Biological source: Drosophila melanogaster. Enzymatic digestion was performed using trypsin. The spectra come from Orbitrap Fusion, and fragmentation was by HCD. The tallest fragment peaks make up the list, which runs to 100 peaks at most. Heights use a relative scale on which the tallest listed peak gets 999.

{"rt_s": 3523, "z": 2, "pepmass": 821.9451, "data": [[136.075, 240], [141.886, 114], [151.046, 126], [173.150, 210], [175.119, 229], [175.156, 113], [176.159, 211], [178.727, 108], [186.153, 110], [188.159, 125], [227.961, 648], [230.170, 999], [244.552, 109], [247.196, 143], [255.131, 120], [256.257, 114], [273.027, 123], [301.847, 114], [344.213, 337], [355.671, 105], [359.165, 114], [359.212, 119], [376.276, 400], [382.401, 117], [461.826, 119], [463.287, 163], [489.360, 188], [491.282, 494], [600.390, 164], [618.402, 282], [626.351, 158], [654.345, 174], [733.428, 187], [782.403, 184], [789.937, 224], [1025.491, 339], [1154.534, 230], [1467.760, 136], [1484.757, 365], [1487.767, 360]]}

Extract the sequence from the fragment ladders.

Charge 2+ and m/z 821.9451 put the neutral mass of the precursor at 1641.876 Da.

Take water plus a proton (19.018) as the start and read the y series from the C-terminus:
y1 376.276: +357.258 = K(+229.16)
y2 489.360: +113.084 = L/I
y3 618.402: +129.042 = E
y4 733.428: +115.026 = D
MH+ - last y ion: 909.45 = a gap that this step does not resolve

b series, N-terminal end first, starting from the mass of a proton (1.007):
b1 344.213: +343.206 = N with the terminal +229.16
b2 491.282: +147.069 = F
b3 654.345: +163.063 = Y
b4 782.403: +128.058 = Q
b6 1025.491: +243.088 = a gap (could be D + Q, or E + N, or G + W, in either order)
b7 1154.534: +129.043 = E
(MH+ - H2O) less the final b ion: 470.34 = a gap (could be K(+229.16) + L/I, in either order)

Given the precursor mass, the b ion at 782.403 and the y ion at 733.428 break bonds that are 128.06 apart: Q

The match is (tmt)-NFYQQDELK(tmt) (calculated mass 1641.877 Da). Note that the steps do not separate L from I.

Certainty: confident, 99%
Assignments: 230.170 is whole tag; 491.282 is b2; 376.276 is y1; 1025.491 is b6; 344.213 is b1; 618.402 is y3; 136.075 is immonium Y; 1154.534 is b7; 489.360 is y2; 733.428 is y4; 782.403 is b4; 654.345 is b3; 600.390 is y3-H2O; 463.287 is a2; 626.351 is a3